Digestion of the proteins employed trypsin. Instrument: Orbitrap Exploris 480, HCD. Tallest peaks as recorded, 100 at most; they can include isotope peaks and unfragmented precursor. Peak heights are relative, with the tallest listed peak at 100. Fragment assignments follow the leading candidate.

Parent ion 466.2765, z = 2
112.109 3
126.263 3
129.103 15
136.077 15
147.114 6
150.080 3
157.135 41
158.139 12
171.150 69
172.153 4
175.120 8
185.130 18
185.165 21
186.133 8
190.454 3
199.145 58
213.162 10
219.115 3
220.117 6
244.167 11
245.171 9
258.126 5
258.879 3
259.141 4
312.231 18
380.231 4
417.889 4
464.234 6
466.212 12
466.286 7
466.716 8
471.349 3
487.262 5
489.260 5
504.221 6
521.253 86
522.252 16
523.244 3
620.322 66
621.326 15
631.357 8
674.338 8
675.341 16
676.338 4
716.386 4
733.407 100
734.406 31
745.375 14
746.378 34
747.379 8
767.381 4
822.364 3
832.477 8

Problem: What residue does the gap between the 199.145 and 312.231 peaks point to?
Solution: That is a gap of 113.086, so it matches leucine or isoleucine (L/I) (residue mass 113.084).

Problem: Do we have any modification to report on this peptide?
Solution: No, none to report.

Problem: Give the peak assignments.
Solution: 175.120 is y1 +R | 464.234 is y4 +GMT | 521.253 is y5 +G | 620.322 is y6 +V | 733.407 is y7 +L | 832.477 is y8 +V | 199.145 is b2 +VV | 312.231 is b3 +L | 259.141 is y2-NH3 | 716.386 is y7-NH3 | 171.150 is a2 | 185.165 is int(VL-CO) | 213.162 is int(VL) | 172.153 is a2 M+1 | 522.252 is y5 M+1 | 621.326 is y6 M+1 | 734.406 is y7 M+1

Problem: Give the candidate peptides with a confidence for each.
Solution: VVLVGGMTR, 99%